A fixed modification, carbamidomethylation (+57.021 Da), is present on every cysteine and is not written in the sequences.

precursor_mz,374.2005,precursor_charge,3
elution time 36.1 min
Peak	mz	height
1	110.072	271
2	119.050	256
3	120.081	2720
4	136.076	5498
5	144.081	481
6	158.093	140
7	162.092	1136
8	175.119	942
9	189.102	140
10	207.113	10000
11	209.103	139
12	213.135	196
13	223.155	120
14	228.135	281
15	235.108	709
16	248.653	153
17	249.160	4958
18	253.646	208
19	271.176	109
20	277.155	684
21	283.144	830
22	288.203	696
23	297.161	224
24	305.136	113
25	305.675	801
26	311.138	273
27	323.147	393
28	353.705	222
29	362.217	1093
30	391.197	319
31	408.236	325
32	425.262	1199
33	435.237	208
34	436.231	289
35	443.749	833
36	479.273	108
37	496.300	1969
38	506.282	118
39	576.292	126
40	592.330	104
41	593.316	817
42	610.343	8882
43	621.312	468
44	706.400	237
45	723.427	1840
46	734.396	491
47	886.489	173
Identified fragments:
175.119,y1
288.203,y2
425.262,y3
213.135,y3^2
496.300,y4
248.653,y4^2
610.343,y5
305.675,y5^2
723.427,y6
362.217,y6^2
886.489,y7
443.749,y7^2
235.108,b2
158.093,y1-NH3
271.176,y2-NH3
408.236,y3-NH3
479.273,y4-NH3
593.316,y5-NH3
297.161,y5-NH3^2
706.400,y6-NH3
353.705,y6-NH3^2
435.237,y7-NH3^2
207.113,a2
209.103,internal-AH
228.135,internal-IN
249.160,internal-YI-CO
277.155,internal-YI
283.144,internal-FY-CO
311.138,internal-FY
323.147,internal-NAH
391.197,internal-YIN
436.231,internal-INAH
110.072,immonium H
120.081,immonium F
136.076,immonium Y
Best match: SFYINAHIR [secure, 99%]
Mods: none | Monoisotopic mass: 1119.5825 Da | Taxon: Homo sapiens

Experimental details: The sample material stems from Homo sapiens. Proteins were digested with trypsin. Dissociation method: HCD.